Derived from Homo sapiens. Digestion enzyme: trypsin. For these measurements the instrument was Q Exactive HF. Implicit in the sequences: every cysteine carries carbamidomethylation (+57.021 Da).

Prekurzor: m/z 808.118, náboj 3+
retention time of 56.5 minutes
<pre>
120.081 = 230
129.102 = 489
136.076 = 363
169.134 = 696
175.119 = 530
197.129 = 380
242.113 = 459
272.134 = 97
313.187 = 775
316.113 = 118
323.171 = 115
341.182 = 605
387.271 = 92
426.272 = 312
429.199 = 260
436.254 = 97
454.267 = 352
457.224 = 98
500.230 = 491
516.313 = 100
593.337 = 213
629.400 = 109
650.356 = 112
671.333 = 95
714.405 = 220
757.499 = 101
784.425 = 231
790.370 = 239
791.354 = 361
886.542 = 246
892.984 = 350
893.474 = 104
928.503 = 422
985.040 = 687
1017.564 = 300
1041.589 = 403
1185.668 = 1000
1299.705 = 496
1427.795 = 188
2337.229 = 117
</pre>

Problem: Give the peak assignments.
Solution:
175.12,y1
387.27,y3
516.31,y4
629.40,y5
757.50,y6
886.54,y7
1017.56,y8
1185.67,y10
593.34,y10^2+
1299.71,y11
650.36,y11^2+
1427.80,y12
714.41,y12^2+
892.98,y15^2+
928.50,y16^2+
985.04,y17^2+
1041.59,y18^2+
242.11,b3
341.18,b4
454.27,b5
323.17,b4-H2O
436.25,b5-H2O
313.19,a4
426.27,a5
169.13,int. PV-CO
197.13,int. PV
316.11,int. ADE
429.20,int. LADE

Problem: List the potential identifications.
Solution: SGPVILADEIKNPAMEKLELVR
Chance of being right: 0.99

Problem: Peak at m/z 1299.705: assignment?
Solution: m/z 1299.705 is due to y11, that is, the last 11 residues (NPAMEKLELVR), charge 1+.